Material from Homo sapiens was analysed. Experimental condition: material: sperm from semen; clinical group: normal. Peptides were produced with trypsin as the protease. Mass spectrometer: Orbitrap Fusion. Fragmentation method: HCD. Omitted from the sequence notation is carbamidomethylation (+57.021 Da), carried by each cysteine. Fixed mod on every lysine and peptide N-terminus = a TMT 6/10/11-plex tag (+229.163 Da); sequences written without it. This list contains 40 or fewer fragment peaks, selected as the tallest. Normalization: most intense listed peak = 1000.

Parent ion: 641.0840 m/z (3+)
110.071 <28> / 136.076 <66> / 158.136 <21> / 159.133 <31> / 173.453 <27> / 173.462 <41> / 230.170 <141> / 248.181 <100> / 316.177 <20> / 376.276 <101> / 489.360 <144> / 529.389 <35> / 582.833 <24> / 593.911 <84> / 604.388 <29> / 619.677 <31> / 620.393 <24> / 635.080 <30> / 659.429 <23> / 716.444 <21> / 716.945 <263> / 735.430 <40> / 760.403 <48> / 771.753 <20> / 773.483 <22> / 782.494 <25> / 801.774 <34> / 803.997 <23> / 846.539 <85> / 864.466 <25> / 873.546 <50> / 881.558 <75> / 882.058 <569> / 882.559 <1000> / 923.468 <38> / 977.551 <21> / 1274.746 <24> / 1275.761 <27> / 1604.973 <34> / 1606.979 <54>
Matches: {"KKLEMDLK": "99%"}
Modifications: only the fixed ones | Calculated monoisotopic mass: 1920.2253 Da | Precursor error: +2.5 ppm | Explained intensity: 27% | Cleavages seen: 6 of 7 | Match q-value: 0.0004 | From protein: Myosin-9 (MYH9, P35579)
Fragment annotation:
tag ion: 230.170
y1: 376.276
y2: 489.360
b3++: 529.389
b4++: 593.911
y3: 604.388
precursor-H2O+++: 635.080
b5++: 659.429
b6++: 716.945
y4: 735.430
b7++: 773.483
y5: 864.466
y6: 977.551